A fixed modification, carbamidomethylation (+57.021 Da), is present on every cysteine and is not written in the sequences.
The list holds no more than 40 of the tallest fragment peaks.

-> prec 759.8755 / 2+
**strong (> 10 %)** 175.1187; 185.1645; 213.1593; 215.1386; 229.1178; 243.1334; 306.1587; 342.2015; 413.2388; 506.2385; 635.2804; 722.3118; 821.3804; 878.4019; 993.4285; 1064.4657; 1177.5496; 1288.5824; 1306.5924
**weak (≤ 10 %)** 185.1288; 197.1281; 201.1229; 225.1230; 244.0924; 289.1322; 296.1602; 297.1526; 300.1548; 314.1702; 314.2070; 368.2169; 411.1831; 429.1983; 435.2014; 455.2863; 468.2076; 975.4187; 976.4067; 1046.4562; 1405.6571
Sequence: IVELADGVSEAEMR - 0.99
PTMs: none
Molecular formula: C63H107N17O24S
Precursor mass error: -2.0 ppm
Intensity explained: 98%
Bond coverage: 13 of 13
Protein's organism: Ruegeria pomeroyi
Annotated peaks: y1+ = 175.1187; y2+ = 306.1587; y3+ = 435.2014; y4+ = 506.2385; y5+ = 635.2804; y6+ = 722.3118; y7+ = 821.3804; y8+ = 878.4019; y9+ = 993.4285; y10+ = 1064.4657; y11+ = 1177.5496; y12+ = 1306.5924; y13+ = 1405.6571; b2+ = 213.1593; b3+ = 342.2015; b4+ = 455.2863; y2-NH3+ = 289.1322; y9-H2O+ = 975.4187; y9-NH3+ = 976.4067; y10-H2O+ = 1046.4562; y12-H2O+ = 1288.5824; a2+ = 185.1645; a3+ = 314.2070; int(LA) = 185.1288; int(VE-CO) = 201.1229; int(EL-CO) = 215.1386; int(EL-H2O) = 225.1230; int(VE) = 229.1178; int(EL) = 243.1334; int(ADG) = 244.0924; int(ELA-H2O) = 296.1602; int(LAD) = 300.1548; int(ELA) = 314.1702; int(VELA) = 413.2388; int(ELAD) = 429.1983

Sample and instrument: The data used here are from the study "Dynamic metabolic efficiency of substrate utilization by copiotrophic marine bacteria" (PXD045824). The study's record names Alteromonas macleodii and Ruegeria pomeroyi DSS-3. Recorded for this sample: strain: DSS-3; material: cells; medium: acetate. Proteolysis: trypsin. Mass spectrometer used: Orbitrap Fusion.